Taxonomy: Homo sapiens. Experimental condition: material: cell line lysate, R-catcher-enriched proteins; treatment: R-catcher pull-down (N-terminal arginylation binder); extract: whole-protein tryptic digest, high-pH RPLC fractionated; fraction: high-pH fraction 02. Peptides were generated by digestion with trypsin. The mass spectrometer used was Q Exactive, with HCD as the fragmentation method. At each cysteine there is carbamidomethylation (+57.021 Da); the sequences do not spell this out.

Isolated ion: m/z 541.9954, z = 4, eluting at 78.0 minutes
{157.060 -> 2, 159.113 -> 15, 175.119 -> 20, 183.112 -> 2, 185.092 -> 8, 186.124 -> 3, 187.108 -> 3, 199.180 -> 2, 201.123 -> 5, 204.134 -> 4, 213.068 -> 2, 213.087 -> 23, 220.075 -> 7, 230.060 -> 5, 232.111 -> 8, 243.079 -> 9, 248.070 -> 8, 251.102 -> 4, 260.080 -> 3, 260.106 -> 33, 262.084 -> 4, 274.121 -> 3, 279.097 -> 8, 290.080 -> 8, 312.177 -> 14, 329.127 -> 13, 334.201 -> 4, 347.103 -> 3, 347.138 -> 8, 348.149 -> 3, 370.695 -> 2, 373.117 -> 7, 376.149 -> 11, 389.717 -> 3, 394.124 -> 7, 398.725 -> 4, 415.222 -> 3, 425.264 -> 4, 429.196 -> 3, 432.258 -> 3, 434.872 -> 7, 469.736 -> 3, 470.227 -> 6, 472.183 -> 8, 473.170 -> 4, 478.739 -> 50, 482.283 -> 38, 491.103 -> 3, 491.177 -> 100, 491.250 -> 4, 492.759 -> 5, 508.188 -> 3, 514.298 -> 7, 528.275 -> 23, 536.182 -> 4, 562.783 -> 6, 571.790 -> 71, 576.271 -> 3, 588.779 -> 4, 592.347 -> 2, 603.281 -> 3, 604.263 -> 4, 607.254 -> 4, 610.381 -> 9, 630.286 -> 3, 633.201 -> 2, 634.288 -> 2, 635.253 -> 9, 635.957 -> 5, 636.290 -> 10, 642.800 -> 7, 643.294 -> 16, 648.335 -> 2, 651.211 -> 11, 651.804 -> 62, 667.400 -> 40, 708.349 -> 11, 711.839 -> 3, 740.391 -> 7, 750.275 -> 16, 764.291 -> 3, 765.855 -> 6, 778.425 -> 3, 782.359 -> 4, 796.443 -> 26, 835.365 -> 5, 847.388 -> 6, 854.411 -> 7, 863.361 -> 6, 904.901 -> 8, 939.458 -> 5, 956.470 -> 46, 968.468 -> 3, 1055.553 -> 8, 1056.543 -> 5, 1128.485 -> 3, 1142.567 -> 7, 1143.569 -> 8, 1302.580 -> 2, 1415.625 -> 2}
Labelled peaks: 159.113 is int(SV-CO), 175.119 is y1, 185.092 is int(PD-CO), 186.124 is int(GK), 187.108 is int(SV), 204.134 is y5+++, 213.087 is int(PD), 220.075 is int(CS-CO), 230.060 is int(CS-H2O), 232.111 is a2, 248.070 is int(CS), 251.102 is int(DY-CO), 260.106 is b2, 262.084 is int(CE-CO), 274.121 is int(LC), 279.097 is int(DY), 290.080 is int(CE), 312.177 is y2, 329.127 is int(CSV-H2O), 334.201 is y6++, 347.103 is int(CEG), 347.138 is int(CSV), 373.117 is int(CPD), 376.149 is int(PDY), 389.717 is y7-H2O++, 394.124 is int(DYD), 398.725 is y7++, 425.264 is y3, 434.872 is y11+++, 469.736 is y8-H2O++, 470.227 is y8-NH3++, 472.183 is b4, 478.739 is y8++, 482.283 is y4, 491.177 is int(PDYD), 528.275 is y9++, 536.182 is int(CPDY), 562.783 is y10-H2O++, 571.790 is y10++, 604.263 is int(PDYDL), 607.254 is a5, 610.381 is y5, 635.253 is b5, 635.957 is y16+++, 636.290 is y16+++ isotope, 642.800 is y11-H2O++, 643.294 is y11-NH3++, 651.804 is y11++, 667.400 is y6, 708.349 is y12++, 750.275 is b6, 764.291 is int(PDYDLC), 765.855 is y13++, 778.425 is y7-H2O, 796.443 is y7, 835.365 is a7, 847.388 is y14++, 863.361 is b7, 904.901 is y15++, 956.470 is y8, 1055.553 is y9, 1142.567 is y10, 1143.569 is y10 isotope
Candidate: VCPDYDLCSVCEGKGLHR
P(correct): 99%
Intensity explained: 86%
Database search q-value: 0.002
Taxon: Homo sapiens
Measured neutral mass: 2163.952 Da
Peptide ends: one end was not made by the enzyme